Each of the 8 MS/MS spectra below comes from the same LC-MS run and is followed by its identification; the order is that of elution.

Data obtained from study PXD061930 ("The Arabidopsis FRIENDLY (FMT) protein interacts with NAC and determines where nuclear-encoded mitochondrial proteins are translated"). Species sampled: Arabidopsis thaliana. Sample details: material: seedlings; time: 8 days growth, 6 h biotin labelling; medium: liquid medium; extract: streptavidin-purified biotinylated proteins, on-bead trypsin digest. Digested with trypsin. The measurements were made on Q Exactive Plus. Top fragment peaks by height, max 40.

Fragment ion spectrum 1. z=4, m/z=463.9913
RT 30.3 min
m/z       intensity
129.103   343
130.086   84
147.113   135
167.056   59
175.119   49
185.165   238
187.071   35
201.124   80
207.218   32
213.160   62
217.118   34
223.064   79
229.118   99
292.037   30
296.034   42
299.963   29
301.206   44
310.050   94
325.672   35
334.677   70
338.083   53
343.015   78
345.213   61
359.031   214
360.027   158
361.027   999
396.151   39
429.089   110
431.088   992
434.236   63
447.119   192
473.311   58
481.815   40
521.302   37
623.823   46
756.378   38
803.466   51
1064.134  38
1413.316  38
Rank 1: IVEEHNAAGESDKKPTK (90%)
Chemical formula: C78H129N23O29
Calculated mass: 1851.9327 Da
Residues the ladder does not order: I1-V2, E4-E10, S11-D12, P15-T16
Annotation: 129.103 is y1-H2O; 130.086 is y1-NH3; 147.113 is y1; 185.165 is a2; 213.160 is b2; 301.206 is y5++; 345.213 is y3; 473.311 is y4; 756.378 is y14++; 803.466 is y7

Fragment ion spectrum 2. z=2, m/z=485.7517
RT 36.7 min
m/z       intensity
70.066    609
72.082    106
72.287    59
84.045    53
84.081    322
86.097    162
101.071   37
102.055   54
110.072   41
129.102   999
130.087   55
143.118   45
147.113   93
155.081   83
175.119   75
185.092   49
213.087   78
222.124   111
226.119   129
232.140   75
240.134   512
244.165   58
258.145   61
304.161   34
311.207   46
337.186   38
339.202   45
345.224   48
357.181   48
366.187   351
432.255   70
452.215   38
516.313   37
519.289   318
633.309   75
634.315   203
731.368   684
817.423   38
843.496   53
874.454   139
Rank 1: (pyro)-QKPDSSLGR (99%)
Chemical formula: C40H67N13O15
Calculated mass: 969.4880 Da
Residues the ladder does not order: Q1-K2
Annotation: 70.066 is imm(P); 84.045 is a1; 84.081 is imm(K-NH3); 86.097 is imm(L/I); 101.071 is imm(Q); 175.119 is y1; 185.092 is internal PD-CO; 213.087 is internal PD; 222.124 is b2-H2O; 232.140 is y2; 240.134 is b2; 258.145 is internal SLG; 337.186 is b3; 345.224 is y3; 357.181 is y7-H2O++; 366.187 is y7++; 432.255 is y4; 452.215 is b4; 519.289 is y5; 634.315 is y6; 731.368 is y7

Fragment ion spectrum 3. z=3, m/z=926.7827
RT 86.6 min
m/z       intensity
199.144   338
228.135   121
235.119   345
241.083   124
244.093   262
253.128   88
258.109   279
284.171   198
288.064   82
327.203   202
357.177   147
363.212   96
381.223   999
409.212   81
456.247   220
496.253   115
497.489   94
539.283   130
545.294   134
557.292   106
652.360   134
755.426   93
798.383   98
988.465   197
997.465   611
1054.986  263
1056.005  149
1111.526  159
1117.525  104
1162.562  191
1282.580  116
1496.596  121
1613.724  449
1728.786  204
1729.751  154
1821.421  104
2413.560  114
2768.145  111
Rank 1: VVQETIDPNANIEFRPNTEDDPHK (90%)
Chemical formula: C119H184N34O43
Calculated mass: 2777.3257 Da
Residues the ladder does not order: P8-D20, H23-K24
Annotation: 199.144 is b2; 228.135 is internal VQ; 235.119 is internal PH; 258.109 is internal QE; 284.171 is y2; 327.203 is b3; 357.177 is internal VQE; 363.212 is y3-H2O; 381.223 is y3; 456.247 is b4; 496.253 is y4; 539.283 is b5-H2O; 557.292 is b5; 652.360 is b6-H2O; 988.465 is y17-H2O++; 997.465 is y17++; 1054.986 is y18++; 1111.526 is y19++

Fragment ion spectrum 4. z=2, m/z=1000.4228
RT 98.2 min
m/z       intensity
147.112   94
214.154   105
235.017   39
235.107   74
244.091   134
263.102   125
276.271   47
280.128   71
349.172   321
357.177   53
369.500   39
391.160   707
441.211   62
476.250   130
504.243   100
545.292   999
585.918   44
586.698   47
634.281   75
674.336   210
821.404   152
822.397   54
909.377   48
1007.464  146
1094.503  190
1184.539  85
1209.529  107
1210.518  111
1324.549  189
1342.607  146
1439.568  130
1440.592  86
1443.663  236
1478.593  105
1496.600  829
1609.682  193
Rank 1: FDQIGDDDSGEFEPVSDK (99%)
Chemical formula: C85H122N20O36
Calculated mass: 1998.8331 Da
Residues the ladder does not order: F1-D2, G10-E11, P14-V15, S16-D17
Annotation: 147.112 is y1; 235.107 is a2; 244.091 is internal DQ; 263.102 is b2; 349.172 is y3; 357.177 is internal DQI; 391.160 is b3; 476.250 is a4; 504.243 is b4; 545.292 is y5; 674.336 is y6; 821.404 is y7; 1007.464 is y9; 1094.503 is y10; 1209.529 is y11; 1324.549 is y12; 1439.568 is y13; 1478.593 is y14-H2O; 1496.600 is y14; 1609.682 is y15

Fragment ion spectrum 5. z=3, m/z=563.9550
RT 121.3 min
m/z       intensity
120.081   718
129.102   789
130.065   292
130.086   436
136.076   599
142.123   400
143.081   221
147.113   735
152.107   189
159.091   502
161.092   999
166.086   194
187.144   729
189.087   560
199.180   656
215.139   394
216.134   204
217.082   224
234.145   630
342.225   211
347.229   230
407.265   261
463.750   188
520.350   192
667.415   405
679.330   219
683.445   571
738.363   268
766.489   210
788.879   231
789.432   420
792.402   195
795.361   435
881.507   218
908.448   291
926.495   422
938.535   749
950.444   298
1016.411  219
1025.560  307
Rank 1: LTSEFWHEAEILSK (99%)
Chemical formula: C78H116N18O24
Calculated mass: 1688.8410 Da
Residues the ladder does not order: S3-W6, E8-I11
Annotation: 120.081 is imm(F); 129.102 is y1-H2O; 130.086 is y1-NH3; 147.113 is y1; 159.091 is imm(W); 187.144 is a2; 215.139 is b2; 216.134 is y2-H2O; 234.145 is y2; 347.229 is y3; 463.750 is y8++; 738.363 is y12++; 788.879 is y13++; 789.432 is y7; 926.495 is y8
Probable second peptide in the scan: TSGDVFLFIK (2+, m/z 563.81): 189.087 is b2; 407.265 is y3; 520.350 is y4; 667.415 is y5; 766.489 is y6; 881.507 is y7; 938.535 is y8; 1025.560 is y9

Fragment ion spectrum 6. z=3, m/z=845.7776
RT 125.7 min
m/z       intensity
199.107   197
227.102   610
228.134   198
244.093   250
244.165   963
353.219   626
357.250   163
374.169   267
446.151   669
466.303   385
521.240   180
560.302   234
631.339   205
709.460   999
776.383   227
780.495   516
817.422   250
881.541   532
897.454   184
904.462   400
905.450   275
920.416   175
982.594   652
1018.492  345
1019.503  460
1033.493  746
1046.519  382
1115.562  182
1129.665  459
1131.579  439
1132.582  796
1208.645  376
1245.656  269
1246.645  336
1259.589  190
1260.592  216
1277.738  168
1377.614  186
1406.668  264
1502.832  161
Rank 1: IKGYGDAAQEPEFFTTAPALAIPK (90%)
Chemical formula: C118H179N27O35
Calculated mass: 2534.3057 Da
Residues the ladder does not order: I1-A8, P11-E12, P18-A21, P23-K24
Annotation: 199.107 is internal EP-CO; 227.102 is internal EP; 244.093 is internal GDA; 244.165 is y2; 353.219 is internal APAL; 357.250 is y3; 374.169 is internal PEF; 466.303 is internal PALAI; 521.240 is internal PEFF; 709.460 is y7; 776.383 is b8; 780.495 is y8; 881.541 is y9; 904.462 is b9; 982.594 is y10; 1033.493 is b10; 1129.665 is y11; 1259.589 is b12; 1260.592 is b12 13C; 1406.668 is b13; 1502.832 is y14
Probable second peptide in the scan: DSNEILNSWAGNLEK (2+, m/z 845.41): 446.151 is b4; 560.302 is y5; 631.339 is y6; 817.422 is y7; 1018.492 is y9; 1131.579 is y10

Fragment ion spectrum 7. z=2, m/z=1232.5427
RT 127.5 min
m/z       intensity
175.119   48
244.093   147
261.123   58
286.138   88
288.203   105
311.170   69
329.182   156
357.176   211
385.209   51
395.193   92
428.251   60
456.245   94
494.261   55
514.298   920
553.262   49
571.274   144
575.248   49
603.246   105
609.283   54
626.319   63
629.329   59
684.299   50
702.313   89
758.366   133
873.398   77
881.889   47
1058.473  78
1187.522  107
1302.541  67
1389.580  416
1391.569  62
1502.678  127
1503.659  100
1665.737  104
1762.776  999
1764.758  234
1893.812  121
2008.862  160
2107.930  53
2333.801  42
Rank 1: ADGLVDMPYISDENADEDPEIR (99%)
Chemical formula: C103H158N26O42S
Calculated mass: 2463.0748 Da
Residues the ladder does not order: A1-G3, N14-A15, P19-E20
Annotation: 175.119 is y1; 244.093 is b3; 261.123 is internal PY; 286.138 is internal DGL; 288.203 is y2; 329.182 is a4; 357.176 is b4; 385.209 is internal DGLV; 428.251 is a5; 456.245 is b5; 514.298 is y4; 553.262 is b6-H2O; 571.274 is b6; 629.329 is y5; 684.299 is b7-H2O; 702.313 is b7; 758.366 is y6; 873.398 is y7; 881.889 is y15++; 1058.473 is y9; 1187.522 is y10; 1302.541 is y11; 1389.580 is y12; 1502.678 is y13; 1665.737 is y14; 1762.776 is y15; 1893.812 is y16; 2008.862 is y17; 2107.930 is y18

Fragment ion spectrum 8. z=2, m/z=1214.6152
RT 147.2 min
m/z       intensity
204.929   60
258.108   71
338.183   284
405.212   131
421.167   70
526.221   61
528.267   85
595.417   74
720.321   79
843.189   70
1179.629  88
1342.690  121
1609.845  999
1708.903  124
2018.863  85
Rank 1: LYQEADVPGLYNLAMAIIDYR (90%)
Chemical formula: C111H170N26O33S
Calculated mass: 2427.2144 Da
Residues the ladder does not order: L1-Q3, E4-D6, P8-L10, N12-D19, Y20-R21
Annotation: 258.108 is internal QE; 338.183 is y2; 405.212 is b3; 720.321 is b6; 1179.629 is y10; 1342.690 is y11; 1609.845 is y14; 1708.903 is y15